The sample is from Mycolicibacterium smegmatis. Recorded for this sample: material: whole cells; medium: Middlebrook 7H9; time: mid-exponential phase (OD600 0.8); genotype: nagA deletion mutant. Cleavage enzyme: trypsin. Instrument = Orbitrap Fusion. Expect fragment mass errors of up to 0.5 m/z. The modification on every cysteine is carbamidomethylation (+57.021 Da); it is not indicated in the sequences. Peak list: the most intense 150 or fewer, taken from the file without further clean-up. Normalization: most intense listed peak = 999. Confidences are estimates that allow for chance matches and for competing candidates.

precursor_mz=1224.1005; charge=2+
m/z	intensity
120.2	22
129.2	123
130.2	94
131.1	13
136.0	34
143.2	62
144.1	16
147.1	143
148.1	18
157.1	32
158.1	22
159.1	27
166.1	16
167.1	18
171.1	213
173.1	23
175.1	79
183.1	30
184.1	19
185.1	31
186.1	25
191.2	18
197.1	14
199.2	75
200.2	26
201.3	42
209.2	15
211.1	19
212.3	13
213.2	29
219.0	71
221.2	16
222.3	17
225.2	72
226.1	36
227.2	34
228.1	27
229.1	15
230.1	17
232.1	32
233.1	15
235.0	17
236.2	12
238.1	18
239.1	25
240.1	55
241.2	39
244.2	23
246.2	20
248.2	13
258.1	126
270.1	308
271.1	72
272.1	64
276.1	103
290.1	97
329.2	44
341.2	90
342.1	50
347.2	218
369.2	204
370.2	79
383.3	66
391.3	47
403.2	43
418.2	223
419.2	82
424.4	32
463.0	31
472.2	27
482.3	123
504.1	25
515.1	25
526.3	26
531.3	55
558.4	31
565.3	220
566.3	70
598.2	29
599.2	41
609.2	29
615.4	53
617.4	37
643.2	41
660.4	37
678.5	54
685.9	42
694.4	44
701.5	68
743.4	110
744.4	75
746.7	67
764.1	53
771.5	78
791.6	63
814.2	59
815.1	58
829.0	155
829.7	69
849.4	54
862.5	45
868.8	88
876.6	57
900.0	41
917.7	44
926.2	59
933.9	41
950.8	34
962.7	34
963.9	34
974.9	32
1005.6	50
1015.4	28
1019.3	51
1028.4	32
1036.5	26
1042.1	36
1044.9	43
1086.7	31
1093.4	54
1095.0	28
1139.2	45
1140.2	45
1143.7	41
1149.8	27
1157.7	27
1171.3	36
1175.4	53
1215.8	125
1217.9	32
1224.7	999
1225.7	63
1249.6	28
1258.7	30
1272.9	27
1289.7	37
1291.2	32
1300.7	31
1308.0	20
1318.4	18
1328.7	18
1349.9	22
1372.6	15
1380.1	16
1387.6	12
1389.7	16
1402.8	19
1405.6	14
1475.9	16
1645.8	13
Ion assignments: y1 = 147.1 | y2 = 276.1 | y3 = 347.2 | y4 = 418.2 | y5 = 565.3 | y7 = 791.6 | y20²⁺ = 1139.2 | b2 = 171.1 | b3 = 270.1 | b4 = 369.2 | b5 = 482.3 | b15²⁺ = 829.0 | y1-H2O = 129.2 | y2-H2O = 258.1 | y3-H2O = 329.2 | b7-H2O = 694.4 | a4 = 341.2 | F immonium = 120.2 | y4 13C = 419.2 | y5 13C = 566.3
Match: AVVVIDDEDRENEGDLIFAAEK
Est. probability: 0.99
Modifications: none; Formula: C105H167N27O40; Calculated monoisotopic mass: 2446.1864 Da; Error: +0.0 ppm; Explained intensity: 31%; Cleavages seen: 10 of 21; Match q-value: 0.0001; Protein's organism: Mycolicibacterium smegmatis; Order not shown by the fragments: A1-V2, D6-D15